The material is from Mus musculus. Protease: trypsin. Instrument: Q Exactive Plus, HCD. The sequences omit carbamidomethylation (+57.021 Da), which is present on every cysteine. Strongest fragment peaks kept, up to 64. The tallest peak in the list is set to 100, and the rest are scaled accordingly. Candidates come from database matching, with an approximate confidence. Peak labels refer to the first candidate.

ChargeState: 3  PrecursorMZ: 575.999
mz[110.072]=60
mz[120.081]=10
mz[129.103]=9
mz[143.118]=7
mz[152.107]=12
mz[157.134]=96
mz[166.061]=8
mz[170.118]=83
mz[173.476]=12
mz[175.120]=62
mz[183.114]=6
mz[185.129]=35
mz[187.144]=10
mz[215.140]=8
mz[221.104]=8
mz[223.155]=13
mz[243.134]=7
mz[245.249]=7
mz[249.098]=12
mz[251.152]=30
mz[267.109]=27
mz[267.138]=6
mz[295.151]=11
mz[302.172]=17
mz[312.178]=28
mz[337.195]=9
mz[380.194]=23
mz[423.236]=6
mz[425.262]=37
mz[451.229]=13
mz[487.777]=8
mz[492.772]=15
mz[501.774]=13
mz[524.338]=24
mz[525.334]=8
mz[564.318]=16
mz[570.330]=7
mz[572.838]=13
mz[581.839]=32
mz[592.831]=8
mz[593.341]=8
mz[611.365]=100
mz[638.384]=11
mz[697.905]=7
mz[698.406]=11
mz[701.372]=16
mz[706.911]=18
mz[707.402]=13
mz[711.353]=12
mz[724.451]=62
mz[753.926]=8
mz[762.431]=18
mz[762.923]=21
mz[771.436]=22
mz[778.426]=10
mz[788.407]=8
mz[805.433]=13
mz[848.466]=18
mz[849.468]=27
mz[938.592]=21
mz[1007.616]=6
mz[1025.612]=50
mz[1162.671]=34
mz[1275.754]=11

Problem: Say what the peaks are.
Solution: y5 (611.37) | a2 (157.13) | y1 (175.12) | y6 (724.45) | Imm-H (110.07) | y8 (1025.61) | y3 (425.26) | b2 (185.13) | y9 (1162.67) | y9^2 (581.84) | int. HL (251.15) | y2 (312.18) | int. EH (267.11) | y4 (524.34) | int. LEH (380.19) | y12^2 (771.44) | y12-17^2 (762.92) | y7 (938.59) | y11^2 (706.91) | y12-18^2 (762.43) | int. SK[hydroxyisobutyryl] (302.17) | b6 (701.37) | b5 (564.32) | b8-18^2 (492.77) | b8^2 (501.77) | y9-18^2 (572.84) | b4 (451.23) | int. HL-28 (223.16) | int. EH-18 (249.10) | y10^2 (638.38) | y2-17 (295.15) | y11-17^2 (698.41) | y10 (1275.75) | b7 (788.41) | int. LE-28 (215.14) | b10-18^2 (592.83) | y11-18^2 (697.91) | parent-17^3 (570.33) | int. LE (243.13) | y8-18 (1007.62) | a4 (423.24)

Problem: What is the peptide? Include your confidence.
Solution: ALEHLHSK[hydroxyisobutyryl]LSVIHR
Conf.: strong, 90%

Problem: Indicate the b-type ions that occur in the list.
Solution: b2, b4, b5, b6, b7 and b8.

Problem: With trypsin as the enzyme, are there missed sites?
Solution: Zero missed sites.